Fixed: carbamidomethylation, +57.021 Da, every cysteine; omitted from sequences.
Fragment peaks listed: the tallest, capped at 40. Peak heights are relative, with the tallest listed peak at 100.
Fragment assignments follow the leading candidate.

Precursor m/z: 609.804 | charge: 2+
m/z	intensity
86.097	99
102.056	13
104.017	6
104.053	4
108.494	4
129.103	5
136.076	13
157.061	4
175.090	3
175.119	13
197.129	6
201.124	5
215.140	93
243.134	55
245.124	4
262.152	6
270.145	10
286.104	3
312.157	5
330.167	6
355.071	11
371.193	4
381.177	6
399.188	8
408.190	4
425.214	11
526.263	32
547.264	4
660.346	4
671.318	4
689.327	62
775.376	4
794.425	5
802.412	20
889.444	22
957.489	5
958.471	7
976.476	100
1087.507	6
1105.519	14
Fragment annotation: y1 +R 175.119 | y2 +S 262.152 | y3 +Y 425.214 | y4 +T 526.263 | y5 +Y 689.327 | y6 +L 802.412 | y7 +S 889.444 | y8 +S 976.476 | y9 +E 1105.519 | b2 +LE 243.134 | b3 +S 330.167 | y2-NH3 245.124 | y3-NH3 408.190 | y5-H2O 671.318 | y8-H2O 958.471 | y9-H2O 1087.507 | b3-H2O 312.157 | b4-H2O 399.188 | a2 215.140 | SL internal 201.124 | imm(L/I) 86.097 | imm(E) 102.056 | imm(Y) 136.076
Leading candidate: LESSLYTYSR [near certain, 99%]
Mods: none
Chemical formula: C54H83N13O19
Monoisotopic mass: 1217.5928 Da
Share of listed intensity explained: 87%
Bonds covered: 9 of 9
Protein: Putative membrane protein (PBR_0437, D8DUF7)
Location: 807-816

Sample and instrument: The sample was sourced from Segatella baroniae B14. Experimental condition: strain: B14; material: cells; medium: M2-B. The peptides come from proteins digested with trypsin. Which instrument and fragmentation? Q Exactive HF and HCD.